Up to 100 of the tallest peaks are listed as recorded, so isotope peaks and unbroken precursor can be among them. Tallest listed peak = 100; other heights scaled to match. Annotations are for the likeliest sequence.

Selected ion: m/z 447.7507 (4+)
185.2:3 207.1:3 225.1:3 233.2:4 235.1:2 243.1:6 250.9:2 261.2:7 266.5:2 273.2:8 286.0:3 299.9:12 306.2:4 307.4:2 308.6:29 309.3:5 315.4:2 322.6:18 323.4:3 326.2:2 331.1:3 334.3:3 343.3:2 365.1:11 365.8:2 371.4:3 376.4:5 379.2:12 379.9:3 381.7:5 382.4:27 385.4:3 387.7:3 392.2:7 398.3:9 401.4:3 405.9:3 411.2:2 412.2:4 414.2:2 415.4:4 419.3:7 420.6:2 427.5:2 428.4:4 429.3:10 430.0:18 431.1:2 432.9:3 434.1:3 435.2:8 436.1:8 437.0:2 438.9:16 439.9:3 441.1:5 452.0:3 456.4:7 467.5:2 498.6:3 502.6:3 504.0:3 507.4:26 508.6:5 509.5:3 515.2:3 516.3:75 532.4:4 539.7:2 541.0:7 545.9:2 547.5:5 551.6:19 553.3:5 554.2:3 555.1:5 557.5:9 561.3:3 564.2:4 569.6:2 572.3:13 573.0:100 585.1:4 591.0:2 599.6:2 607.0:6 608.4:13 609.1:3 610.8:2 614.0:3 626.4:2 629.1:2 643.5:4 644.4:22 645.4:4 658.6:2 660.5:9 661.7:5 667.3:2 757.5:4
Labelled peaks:
b5++ 322.6
b6++ 379.2
y9+++ 382.4
a3+ 398.3
y3+ 419.3
y8++ 516.3
y4+ 532.4
y9++ 573.0
y10++ 608.4
b5+ or y5-NH3+ 644.4
Best match: C[+57.0215]K[+8.0142]EFALEQIELQK[+8.0142]K[+8.0142]
Probability: 99%
Molecular formula: C60[13C]18H130N14[15N]6O24S | Theoretical neutral mass: 1786.9714 Da | Share of listed intensity explained: 39% | From protein: Isoleucine--tRNA ligase (ileS, A6QG93) | Location: 124-137 | Measured neutral mass: 1786.974 Da

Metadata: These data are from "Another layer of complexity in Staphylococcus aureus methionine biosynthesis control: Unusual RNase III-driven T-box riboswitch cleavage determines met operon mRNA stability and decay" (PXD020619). The sample comes from Staphylococcus aureus subsp. aureus str. Newman. Protein cleavage by trypsin. Fragmentation technique: CID. Low-resolution MS/MS; allow 0.5 m/z on fragment masses.